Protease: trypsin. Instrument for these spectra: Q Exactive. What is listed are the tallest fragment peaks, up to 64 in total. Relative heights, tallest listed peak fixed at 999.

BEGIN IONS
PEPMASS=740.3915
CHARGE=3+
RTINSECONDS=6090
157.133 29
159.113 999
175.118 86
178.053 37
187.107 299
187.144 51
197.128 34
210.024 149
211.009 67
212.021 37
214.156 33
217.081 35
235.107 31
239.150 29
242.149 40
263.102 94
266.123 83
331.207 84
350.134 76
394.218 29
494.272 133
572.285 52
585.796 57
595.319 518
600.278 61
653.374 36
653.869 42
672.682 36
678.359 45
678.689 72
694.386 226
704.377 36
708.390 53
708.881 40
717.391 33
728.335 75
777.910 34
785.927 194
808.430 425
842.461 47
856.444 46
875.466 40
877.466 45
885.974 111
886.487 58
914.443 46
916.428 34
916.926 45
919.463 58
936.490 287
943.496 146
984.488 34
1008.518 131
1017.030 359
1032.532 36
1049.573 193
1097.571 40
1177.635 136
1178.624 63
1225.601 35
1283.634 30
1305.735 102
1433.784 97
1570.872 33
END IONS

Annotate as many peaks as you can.
175.118 [y1 +R], 331.207 [y3 +GV], 494.272 [y4 +Y], 595.319 [y5 +T], 694.386 [y6 +V], 808.430 [y7 +N], 936.490 [y8 +Q], 1049.573 [y9 +L], 1177.635 [y10 +Q], 1305.735 [y11 +K], 653.374 [y11^2], 1433.784 [y12 +Q], 717.391 [y12^2], 785.927 [y13^2 +H], 842.461 [y14^2 +L], 885.974 [y15^2 +S], 943.496 [y16^2 +D], 1017.030 [y17^2 +F], 678.359 [y17^3], 187.107 [b2 +SV], 914.443 [b8], 585.796 [b10^2 +KQ], 919.463 [y8-NH3], 708.390 [y12-H2O^2], 708.881 [y12-NH3^2], 877.466 [y15-NH3^2], 1008.518 [y17-NH3^2], 159.113 [a2], 214.156 [internal QL-CO], 235.107 [internal FD-CO], 242.149 [internal QL], 263.102 [internal FD], 266.123 [internal HQ], 350.134 [internal FDS], 394.218 [internal HQK], 678.689 [y17^3 M+1]

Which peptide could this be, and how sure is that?
SVFDSLHQKQLQNVTYGVR
Confidence in the match: 99%